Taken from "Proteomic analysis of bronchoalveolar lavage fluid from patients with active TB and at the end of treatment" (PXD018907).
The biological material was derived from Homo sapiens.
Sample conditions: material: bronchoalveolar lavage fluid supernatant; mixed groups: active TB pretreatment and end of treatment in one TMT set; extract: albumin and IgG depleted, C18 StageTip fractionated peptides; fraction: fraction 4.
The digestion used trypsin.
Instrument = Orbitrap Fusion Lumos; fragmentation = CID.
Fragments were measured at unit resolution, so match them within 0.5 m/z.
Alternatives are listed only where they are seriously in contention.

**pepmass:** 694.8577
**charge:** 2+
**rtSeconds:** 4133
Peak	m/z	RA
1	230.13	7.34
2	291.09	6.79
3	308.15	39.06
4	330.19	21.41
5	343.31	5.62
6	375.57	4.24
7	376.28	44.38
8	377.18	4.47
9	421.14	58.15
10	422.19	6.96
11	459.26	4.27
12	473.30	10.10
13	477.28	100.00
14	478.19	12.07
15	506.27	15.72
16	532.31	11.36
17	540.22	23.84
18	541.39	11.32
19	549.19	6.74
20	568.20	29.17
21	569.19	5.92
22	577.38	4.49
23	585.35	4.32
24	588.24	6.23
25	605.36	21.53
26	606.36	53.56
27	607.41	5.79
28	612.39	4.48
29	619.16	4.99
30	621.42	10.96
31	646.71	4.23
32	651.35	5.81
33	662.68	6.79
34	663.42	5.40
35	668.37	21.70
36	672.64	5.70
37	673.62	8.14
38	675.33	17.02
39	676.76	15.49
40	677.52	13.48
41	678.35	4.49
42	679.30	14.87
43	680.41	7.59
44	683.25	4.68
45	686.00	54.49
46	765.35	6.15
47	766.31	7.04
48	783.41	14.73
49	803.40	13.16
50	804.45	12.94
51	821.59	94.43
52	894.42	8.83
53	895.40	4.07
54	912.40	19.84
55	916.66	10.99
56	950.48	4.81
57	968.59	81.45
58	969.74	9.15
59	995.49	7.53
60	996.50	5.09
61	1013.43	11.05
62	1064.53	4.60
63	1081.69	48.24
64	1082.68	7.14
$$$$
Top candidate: FC(+57.02)LFQSETK(+229.16)
Confidence in the match: 0.99
Monoisotopic mass: 1387.7009 Da; Mass error: -0.0 ppm; Explained intensity: 75%; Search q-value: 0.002; Source protein: Lactotransferrin (LTF, P02788); Species: Homo sapiens; Order taken from the database: Q5-S6
Peak annotations: 376.28 (y1) | 477.28 (y2) | 606.36 (y3) | 821.59 (y5) | 968.59 (y6) | 1081.69 (y7) | 621.42 (y8(2+)) | 308.15 (b2) | 421.14 (b3) | 568.20 (b4) | 783.41 (b6) | 912.40 (b7) | 1013.43 (b8) | 459.26 (y2-18) | 675.33 (y4-18) | 803.40 (y5-18) | 950.48 (y6-18) | 1064.53 (y7-17) | 679.30 (b5-17) | 765.35 (b6-18) | 766.31 (b6-17) | 894.42 (b7-18) | 995.49 (b8-18) | 668.37 (a5) | 686.00 (p-18(2+)) | 377.18 (y1 13C) | 422.19 (b3 13C) | 478.19 (y2 13C) | 569.19 (b4 13C) | 607.41 (y3 13C) | 680.41 (b5-17 13C) | 969.74 (y6 13C) | 1082.68 (y7 13C)